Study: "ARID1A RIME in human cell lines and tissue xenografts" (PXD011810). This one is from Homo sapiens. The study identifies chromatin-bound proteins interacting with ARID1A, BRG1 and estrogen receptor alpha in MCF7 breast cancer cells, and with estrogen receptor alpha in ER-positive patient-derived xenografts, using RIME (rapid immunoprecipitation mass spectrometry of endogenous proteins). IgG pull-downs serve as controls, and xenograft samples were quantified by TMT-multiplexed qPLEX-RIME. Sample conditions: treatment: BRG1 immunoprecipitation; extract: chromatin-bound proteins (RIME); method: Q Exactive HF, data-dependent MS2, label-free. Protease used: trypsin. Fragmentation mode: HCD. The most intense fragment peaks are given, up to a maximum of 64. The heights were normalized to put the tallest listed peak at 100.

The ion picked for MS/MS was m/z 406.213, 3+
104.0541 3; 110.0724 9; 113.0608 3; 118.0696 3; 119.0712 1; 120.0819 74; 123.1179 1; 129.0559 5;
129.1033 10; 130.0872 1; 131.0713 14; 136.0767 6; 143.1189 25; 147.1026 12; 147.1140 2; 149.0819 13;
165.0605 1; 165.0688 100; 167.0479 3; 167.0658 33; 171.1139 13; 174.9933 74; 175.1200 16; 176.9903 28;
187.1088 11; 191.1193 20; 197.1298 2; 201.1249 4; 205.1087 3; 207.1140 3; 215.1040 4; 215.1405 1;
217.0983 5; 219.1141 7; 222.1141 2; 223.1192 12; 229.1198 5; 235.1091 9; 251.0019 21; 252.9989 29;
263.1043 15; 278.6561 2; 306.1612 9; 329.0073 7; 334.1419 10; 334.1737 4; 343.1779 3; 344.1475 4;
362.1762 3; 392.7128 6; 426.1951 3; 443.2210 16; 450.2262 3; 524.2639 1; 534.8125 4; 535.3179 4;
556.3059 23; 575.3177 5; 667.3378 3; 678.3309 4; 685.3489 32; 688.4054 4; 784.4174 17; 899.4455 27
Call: VAFDVEIHMR
Reliability: confident
Not ruled out: none
Calculated monoisotopic mass: 1215.6070 Da
Bond coverage: 8 of 9
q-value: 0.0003
Source protein: Zinc finger protein 217 (ZNF217, O75362)
Position in protein: 139-148
Protein's organism: Homo sapiens
Measured neutral mass: 1215.617 Da
Labelled peaks: [(104.0541, "imm. M"), (110.0724, "imm. H"), (120.0819, "imm. F"), (143.1189, "a2"), (171.1139, "b2"), (175.1200, "y1"), (222.1141, "y3 2+"), (278.6561, "y4 2+"), (306.1612, "y2"), (334.1419, "internal AFD"), (334.1737, "y5-H2O 2+"), (343.1779, "y5 2+"), (344.1475, "internal DVE"), (362.1762, "internal FDV"), (392.7128, "y6 2+"), (426.1951, "y3-NH3"), (443.2210, "y3"), (450.2262, "y7 2+"), (556.3059, "y4"), (667.3378, "y5-H2O"), (685.3489, "y5"), (784.4174, "y6"), (899.4455, "y7")]